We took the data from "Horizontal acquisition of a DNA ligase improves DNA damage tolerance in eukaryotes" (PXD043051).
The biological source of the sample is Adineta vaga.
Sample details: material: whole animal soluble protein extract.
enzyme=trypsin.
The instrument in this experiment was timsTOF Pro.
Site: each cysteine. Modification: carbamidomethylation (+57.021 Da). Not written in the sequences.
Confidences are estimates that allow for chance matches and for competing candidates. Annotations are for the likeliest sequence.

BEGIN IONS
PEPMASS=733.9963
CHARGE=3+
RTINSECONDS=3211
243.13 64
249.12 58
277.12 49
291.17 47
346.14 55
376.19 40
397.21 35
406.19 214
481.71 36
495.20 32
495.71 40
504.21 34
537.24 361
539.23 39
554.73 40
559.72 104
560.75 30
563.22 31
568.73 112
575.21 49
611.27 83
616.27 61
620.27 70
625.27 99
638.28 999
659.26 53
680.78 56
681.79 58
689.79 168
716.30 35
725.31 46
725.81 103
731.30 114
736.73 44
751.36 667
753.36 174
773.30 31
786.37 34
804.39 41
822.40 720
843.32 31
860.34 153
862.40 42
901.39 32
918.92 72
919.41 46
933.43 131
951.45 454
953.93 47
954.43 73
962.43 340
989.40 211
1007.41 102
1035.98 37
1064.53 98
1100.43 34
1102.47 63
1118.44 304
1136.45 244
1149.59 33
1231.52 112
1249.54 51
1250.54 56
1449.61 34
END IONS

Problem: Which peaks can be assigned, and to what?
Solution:
y3 +SGK 291.17
y4 +D 406.19
y5 +M 537.24
y6 +T 638.28
y7 +I 751.36
y7(2+) 376.19
y8 +A 822.40
y9 +E 951.45
y10 +L 1064.53
y16(2+) 918.92
y17(2+) +S 962.43
b2 +EF 277.12
b8 1007.41
b8(2+) 504.21
b9 +E 1136.45
b9(2+) 568.73
b10 +L 1249.54
b10(2+) 625.27
b11(2+) +E 689.79
b12 +A 1449.61
b12(2+) 725.31
y6-18 620.27
y9-18 933.43
b3-18 346.14
b5-18 575.21
b8-18 989.40
b8-18(2+) 495.20
b9-18 1118.44
b9-18(2+) 559.72
b10-18 1231.52
b10-18(2+) 616.27
b11-18(2+) 680.78
b12-18(2+) 716.30
a2 249.12
internal EL 243.13
b10 13C 1250.54

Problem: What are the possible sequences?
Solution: EFSNDREEELEAITMDSGK - 0.99

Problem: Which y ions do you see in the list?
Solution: y3, y4, y5, y6, y7, y8, y9, y10, y16 and y17.

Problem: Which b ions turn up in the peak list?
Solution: b2, b8, b9, b10, b11 and b12.

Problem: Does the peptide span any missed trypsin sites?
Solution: n = 1; after R6.

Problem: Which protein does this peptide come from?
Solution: Nucleolar protein 56 (EDS130_LOCUS5960, A0A813UGU8, Adineta ricciae), residues 224 to 242; number of other genes with the same peptide: 2.